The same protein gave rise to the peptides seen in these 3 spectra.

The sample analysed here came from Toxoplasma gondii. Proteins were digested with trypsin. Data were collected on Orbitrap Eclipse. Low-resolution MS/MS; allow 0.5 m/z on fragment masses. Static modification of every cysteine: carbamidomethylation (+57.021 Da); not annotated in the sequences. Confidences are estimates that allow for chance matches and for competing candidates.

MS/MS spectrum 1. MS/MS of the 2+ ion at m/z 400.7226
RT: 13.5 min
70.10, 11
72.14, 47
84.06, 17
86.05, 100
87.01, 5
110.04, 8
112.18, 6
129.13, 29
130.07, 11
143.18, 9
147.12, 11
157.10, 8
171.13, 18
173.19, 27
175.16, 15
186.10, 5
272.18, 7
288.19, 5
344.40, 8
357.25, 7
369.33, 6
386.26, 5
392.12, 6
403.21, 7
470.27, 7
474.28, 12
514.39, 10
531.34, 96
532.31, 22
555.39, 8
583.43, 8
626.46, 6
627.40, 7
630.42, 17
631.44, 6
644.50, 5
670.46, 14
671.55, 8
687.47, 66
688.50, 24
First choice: LGVGANNR, probability 0.99
Marked peaks:
- 175.16: y_1
- 403.21: y_3
- 474.28: y_4
- 531.34: y_5
- 630.42: y_6
- 687.47: y_7
- 344.40: y_7²⁺
- 171.13: b_2
- 626.46: b_7
- 157.10: y_1-H2O
- 272.18: y_2-NH3
- 386.26: y_3-NH3
- 670.46: y_7-NH3
- 143.18: a_2
- 72.14: imm(V)
- 532.31: y_5 iso1
- 631.44: y_6 iso1
- 671.55: y_7-NH3 iso1
- 688.50: y_7 iso1

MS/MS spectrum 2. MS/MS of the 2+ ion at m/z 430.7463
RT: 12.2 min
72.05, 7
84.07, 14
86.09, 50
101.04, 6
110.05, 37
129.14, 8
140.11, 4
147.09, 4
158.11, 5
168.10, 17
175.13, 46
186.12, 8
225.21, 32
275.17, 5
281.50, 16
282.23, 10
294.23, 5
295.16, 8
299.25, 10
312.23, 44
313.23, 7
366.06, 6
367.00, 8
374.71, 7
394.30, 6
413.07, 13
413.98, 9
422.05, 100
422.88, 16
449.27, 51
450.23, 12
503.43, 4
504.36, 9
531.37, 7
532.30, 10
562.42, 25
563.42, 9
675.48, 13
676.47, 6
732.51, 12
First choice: QGLLHHR, probability 0.99
Marked peaks:
- 175.13: y_1
- 312.23: y_2
- 449.27: y_3
- 562.42: y_4
- 675.48: y_5
- 732.51: y_6
- 367.00: y_6²⁺
- 186.12: b_2
- 299.25: b_3
- 275.17: b_5²⁺
- 294.23: y_2-H2O
- 295.16: y_2-NH3
- 168.10: b_2-H2O
- 282.23: b_3-NH3
- 394.30: b_4-H2O
- 531.37: b_5-H2O
- 532.30: b_5-NH3
- 101.04: a_1
- 422.05: prec-H2O²⁺
- 86.09: imm(L/I)
- 110.05: imm(H)
- 450.23: y_3 iso1
- 563.42: y_4 iso1
- 676.47: y_5 iso1

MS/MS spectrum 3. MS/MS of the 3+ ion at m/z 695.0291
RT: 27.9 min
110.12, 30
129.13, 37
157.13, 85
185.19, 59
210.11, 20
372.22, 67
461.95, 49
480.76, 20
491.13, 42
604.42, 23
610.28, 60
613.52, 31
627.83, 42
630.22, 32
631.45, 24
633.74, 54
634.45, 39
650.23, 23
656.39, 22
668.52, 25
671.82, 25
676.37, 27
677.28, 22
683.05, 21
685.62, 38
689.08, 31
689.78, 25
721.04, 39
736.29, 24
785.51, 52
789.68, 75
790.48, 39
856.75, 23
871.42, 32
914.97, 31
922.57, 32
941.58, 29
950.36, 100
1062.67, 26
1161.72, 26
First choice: ALASYHSQGFVHGDLKPQK, probability 0.99
Marked peaks:
- 372.22: y_3
- 785.51: y_7
- 922.57: y_8
- 461.95: y_8²⁺
- 721.04: y_13²⁺
- 789.68: y_14²⁺
- 871.42: y_15²⁺
- 610.28: y_16³⁺
- 950.36: y_17²⁺
- 633.74: y_17³⁺
- 671.82: y_18³⁺
- 185.19: b_2
- 1062.67: b_10
- 1161.72: b_11
- 650.23: b_12²⁺
- 736.29: b_14²⁺
- 491.13: b_14³⁺
- 856.75: b_16²⁺
- 129.13: y_1-H2O
- 668.52: y_12-H2O²⁺
- 157.13: a_2
- 613.52: y_5 or y_11²⁺
- 689.08: prec-H2O³⁺
- 110.12: imm(H)

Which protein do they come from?
non-specific serine/threonine protein kinase (ROP24, S8F7P3).

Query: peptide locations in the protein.
LGVGANNR (127-134), QGLLHHR (254-260), ALASYHSQGFVHGDLKPQK (348-366).

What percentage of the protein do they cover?
The peptides include 34 of the 535 residues of the protein (6%).